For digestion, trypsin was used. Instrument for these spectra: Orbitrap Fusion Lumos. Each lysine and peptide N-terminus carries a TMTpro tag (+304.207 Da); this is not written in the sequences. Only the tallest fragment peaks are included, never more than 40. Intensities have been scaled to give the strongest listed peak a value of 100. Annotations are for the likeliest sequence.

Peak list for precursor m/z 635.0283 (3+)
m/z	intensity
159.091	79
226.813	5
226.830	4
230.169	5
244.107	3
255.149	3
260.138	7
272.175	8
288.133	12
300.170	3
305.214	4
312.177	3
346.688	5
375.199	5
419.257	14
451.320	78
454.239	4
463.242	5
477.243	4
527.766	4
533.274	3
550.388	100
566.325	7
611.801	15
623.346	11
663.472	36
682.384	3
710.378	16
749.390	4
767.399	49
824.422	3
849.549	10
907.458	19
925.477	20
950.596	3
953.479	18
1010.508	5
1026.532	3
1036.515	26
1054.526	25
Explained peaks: {"imm(W)": 159.091, "internal-GW": 244.107, "internal-WT-CO": 260.138, "internal-WL-CO": 272.175, "internal-WT": 288.133, "internal-WL": 300.170, "intact tag": 305.214, "b1": 419.257, "y1": 451.320, "y2": 550.388, "b2": 566.325, "b3": 623.346, "y3": 663.472, "a4": 682.384, "b4": 710.378, "b5-H2O": 749.390, "b5": 767.399, "y4": 849.549, "a6": 925.477, "y5": 950.596, "b6": 953.479, "a7": 1026.532, "b7-H2O": 1036.515, "b7": 1054.526}
Top hit: NFGSGWTWLVK, 99%
Formula: C79[13C]14H137N17[15N]4O21; Matched intensity: 85%; Measured neutral mass: 1902.063 Da; Order taken from the database: none